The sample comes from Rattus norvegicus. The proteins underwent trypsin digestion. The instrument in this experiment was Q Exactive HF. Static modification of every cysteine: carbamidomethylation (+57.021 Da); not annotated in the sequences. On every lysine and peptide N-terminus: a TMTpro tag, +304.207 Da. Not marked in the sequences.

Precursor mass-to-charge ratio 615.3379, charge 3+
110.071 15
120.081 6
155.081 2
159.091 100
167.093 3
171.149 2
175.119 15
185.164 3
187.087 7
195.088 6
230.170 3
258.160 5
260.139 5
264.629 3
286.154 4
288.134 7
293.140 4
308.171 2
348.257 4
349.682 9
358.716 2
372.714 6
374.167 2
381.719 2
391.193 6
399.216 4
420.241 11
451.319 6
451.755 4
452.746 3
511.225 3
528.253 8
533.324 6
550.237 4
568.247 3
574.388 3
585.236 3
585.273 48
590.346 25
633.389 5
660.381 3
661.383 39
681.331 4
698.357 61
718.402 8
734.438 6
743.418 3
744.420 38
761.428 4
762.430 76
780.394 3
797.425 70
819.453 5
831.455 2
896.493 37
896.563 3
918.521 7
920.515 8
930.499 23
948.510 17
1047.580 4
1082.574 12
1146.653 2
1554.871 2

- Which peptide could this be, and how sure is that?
  DLGATWVVLGHSER [secure, 99%]

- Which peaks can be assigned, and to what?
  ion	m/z
y1 +R	175.12
y3 +SE	391.19
y4 +H	528.25
y4²⁺	264.63
y5 +G	585.27
y5²⁺	293.14
y6 +L	698.36
y6²⁺	349.68
y7 +V	797.43
y7²⁺	399.22
y8 +V	896.49
y9 +W	1082.57
b1 +D	420.24
b2 +L	533.32
b3 +G	590.35
b4 +A	661.38
b5 +T	762.43
b6 +W	948.51
b7 +V	1047.58
b8 +V	1146.65
y2-H2O	286.15
y3-NH3	374.17
y4-NH3	511.23
y5-NH3	568.25
y6-NH3	681.33
y7-NH3	780.39
b5-H2O	744.42
b6-H2O	930.50
b11-H2O²⁺	718.40
a4	633.39
a5	734.44
a6	920.52
internal GH-CO	167.09
internal GH	195.09
internal TW-CO	260.14
internal TW	288.13
internal LGH	308.17
Imm-H	110.07
Imm-W	159.09

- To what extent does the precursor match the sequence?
  We calculate m/z 615.3377, so the error is +0.3 ppm.

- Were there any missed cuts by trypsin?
  No site was missed.

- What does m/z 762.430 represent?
  What appears at m/z 762.430 is b5, namely the first 5 residues (DLGAT), charge 1+.

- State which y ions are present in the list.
  y1, y3, y4, y5, y6, y7, y8 and y9.